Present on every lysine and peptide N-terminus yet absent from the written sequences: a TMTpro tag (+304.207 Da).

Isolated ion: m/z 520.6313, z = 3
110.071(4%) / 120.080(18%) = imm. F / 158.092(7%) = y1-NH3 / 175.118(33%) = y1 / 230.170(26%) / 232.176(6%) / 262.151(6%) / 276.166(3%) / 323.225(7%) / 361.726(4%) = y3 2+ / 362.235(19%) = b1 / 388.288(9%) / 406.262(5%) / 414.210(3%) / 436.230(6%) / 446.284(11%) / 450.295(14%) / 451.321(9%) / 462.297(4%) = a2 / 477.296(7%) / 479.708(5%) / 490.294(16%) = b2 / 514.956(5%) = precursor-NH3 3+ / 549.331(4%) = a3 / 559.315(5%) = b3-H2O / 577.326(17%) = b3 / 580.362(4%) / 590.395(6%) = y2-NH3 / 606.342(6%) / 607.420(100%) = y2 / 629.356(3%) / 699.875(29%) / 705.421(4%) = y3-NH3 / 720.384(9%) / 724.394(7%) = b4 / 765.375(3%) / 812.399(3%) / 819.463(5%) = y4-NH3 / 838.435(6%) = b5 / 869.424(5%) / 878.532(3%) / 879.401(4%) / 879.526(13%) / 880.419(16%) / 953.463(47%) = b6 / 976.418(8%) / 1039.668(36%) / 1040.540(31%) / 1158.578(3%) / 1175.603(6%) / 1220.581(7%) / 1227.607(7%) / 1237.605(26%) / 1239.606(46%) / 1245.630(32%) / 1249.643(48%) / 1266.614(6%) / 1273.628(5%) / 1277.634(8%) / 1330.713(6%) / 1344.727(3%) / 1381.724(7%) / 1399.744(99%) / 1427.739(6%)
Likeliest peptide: GQSFNDKR [very strong]
Monoisotopic mass: 1558.8713 Da; Explained intensity: 33%; Bond coverage: 7 of 7; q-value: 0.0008; Protein: Isoform 3 of Disks large homolog 1 (Dlg1, Q811D0-3); Order not fixed by the main ion series: none

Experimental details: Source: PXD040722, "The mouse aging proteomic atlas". The sample analysed here came from Mus musculus. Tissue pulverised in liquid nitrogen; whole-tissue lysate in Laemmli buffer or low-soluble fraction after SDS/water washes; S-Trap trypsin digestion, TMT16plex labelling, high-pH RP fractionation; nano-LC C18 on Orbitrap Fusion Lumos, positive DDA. Conditions of this sample: strain: C57BL/6J; genotype: wild type; mixed in run: ages 6, 15, 24 and 30 months. Digested with trypsin. Source instrument: Orbitrap Fusion Lumos.